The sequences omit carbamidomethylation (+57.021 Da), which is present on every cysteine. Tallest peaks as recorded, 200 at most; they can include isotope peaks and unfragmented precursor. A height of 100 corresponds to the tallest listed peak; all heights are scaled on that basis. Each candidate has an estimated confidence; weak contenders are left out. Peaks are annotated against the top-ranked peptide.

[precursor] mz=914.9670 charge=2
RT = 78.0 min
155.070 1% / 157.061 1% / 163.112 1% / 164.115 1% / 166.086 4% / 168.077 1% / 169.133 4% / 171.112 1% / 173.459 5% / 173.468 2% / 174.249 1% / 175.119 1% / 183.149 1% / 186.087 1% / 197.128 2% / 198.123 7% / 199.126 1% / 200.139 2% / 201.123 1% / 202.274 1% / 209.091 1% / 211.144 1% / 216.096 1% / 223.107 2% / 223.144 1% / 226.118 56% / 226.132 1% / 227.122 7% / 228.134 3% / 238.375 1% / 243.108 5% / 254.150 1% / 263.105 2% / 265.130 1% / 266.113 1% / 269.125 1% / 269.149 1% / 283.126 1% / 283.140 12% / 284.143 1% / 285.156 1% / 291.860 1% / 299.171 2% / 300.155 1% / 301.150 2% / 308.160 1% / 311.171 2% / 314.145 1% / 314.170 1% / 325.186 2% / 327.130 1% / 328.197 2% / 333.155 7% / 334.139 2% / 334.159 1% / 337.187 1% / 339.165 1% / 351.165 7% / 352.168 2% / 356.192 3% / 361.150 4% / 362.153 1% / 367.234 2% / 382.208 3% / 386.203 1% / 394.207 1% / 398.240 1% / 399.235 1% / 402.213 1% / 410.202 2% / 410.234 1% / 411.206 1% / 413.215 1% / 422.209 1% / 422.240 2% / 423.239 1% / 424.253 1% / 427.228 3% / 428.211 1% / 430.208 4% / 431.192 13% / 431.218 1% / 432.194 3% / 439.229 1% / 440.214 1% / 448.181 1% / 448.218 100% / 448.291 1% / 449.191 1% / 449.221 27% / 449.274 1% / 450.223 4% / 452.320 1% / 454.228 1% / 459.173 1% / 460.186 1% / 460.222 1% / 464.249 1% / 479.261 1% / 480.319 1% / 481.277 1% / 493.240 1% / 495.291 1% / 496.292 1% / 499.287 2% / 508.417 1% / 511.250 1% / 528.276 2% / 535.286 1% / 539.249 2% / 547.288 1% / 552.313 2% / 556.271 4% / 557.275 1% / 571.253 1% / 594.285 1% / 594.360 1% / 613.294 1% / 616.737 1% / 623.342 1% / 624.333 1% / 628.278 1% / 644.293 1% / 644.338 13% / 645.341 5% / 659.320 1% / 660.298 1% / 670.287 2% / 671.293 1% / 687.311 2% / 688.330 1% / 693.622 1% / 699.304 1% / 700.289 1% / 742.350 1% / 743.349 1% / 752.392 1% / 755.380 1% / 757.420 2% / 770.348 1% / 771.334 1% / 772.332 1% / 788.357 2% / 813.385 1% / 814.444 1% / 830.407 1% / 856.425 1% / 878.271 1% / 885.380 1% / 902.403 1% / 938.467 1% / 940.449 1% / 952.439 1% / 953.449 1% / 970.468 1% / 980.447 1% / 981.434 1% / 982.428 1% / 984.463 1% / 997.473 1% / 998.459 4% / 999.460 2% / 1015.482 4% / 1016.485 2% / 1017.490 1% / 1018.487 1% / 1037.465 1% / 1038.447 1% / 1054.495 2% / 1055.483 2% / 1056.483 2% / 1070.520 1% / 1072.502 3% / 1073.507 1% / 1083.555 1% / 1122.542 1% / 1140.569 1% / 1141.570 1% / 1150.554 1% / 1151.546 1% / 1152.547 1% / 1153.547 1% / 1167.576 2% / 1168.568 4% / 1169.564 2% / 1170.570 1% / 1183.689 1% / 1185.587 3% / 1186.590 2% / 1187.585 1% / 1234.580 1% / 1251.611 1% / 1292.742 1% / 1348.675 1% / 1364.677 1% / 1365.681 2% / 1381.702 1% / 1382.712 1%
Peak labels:
166.086,y1
169.133,int(PV-CO)
171.112,int(LG)
183.149,int(LP-CO)
186.087,int(AN)
197.128,int(PV)
198.123,int(PQ-CO)
199.126,int(PQ-CO) isotope
200.139,int(NL-CO)
211.144,int(LP)
216.096,int(TN)
223.107,y2
226.118,int(PQ)
227.122,int(PQ) isotope
228.134,int(NL)
243.108,b3
283.140,int(PQG)
284.143,int(PQG) isotope
285.156,int(NLG)
299.171,int(ANL)
314.170,int(LAE)
325.186,int(VPQ)
328.197,a4
333.155,y3-H2O
334.139,y3-NH3
334.159,y3-H2O isotope
339.165,b4-NH3
351.165,y3
352.168,y3 isotope
356.192,b4
367.234,int(GLPV)
382.208,int(VPQG)
386.203,int(TNLG)
398.240,int(NLGL)
399.235,a5
410.202,b5-NH3
411.206,b5-NH3 isotope
422.240,int(PVPQ)
423.239,int(PVPQ) isotope
427.228,b5
428.211,int(NLAE)
430.208,y4-H2O
431.192,y4-NH3
432.194,y4-NH3 isotope
448.218,y4
449.221,y4 isotope
450.223,y4 2nd isotope
460.222,int(MTNL)
479.261,int(PVPQG)
528.276,a6
539.249,b6-NH3
547.288,y5
556.271,b6
557.275,b6 isotope
644.338,y6
645.341,y6 isotope
659.320,a7
670.287,b7-NH3
671.293,b7-NH3 isotope
687.311,b7
757.420,y7
770.348,b8-H2O
771.334,b8-NH3
772.332,b8-NH3 isotope
788.357,b8
814.444,y8
885.380,b9-NH3
902.403,b9
997.473,b10-H2O
998.459,b10-NH3
999.460,b10-NH3 isotope
1015.482,b10
1016.485,b10 isotope
1017.490,b10 2nd isotope
1018.487,b10 3rd isotope
1054.495,b11-H2O
1055.483,b11-NH3
1056.483,b11-NH3 isotope
1072.502,b11
1073.507,b11 isotope
1167.576,b12-H2O
1168.568,b12-NH3
1169.564,b12-NH3 isotope
1170.570,b12-NH3 2nd isotope
1185.587,b12
1186.590,b12 isotope
1187.585,b12 2nd isotope
1364.677,b14-NH3
1365.681,b14-NH3 isotope
1381.702,b14
1382.712,b14 isotope
Best match: GANLAEMTNLGLPVPQGF
ID confidence: possible, 50%
Could also be: GANLAEMTNIGLPVPQGF (possible, 50%)

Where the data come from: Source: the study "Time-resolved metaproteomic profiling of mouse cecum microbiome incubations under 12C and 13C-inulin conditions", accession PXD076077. Digestion protease: trypsin. Measured on Orbitrap Fusion (HCD).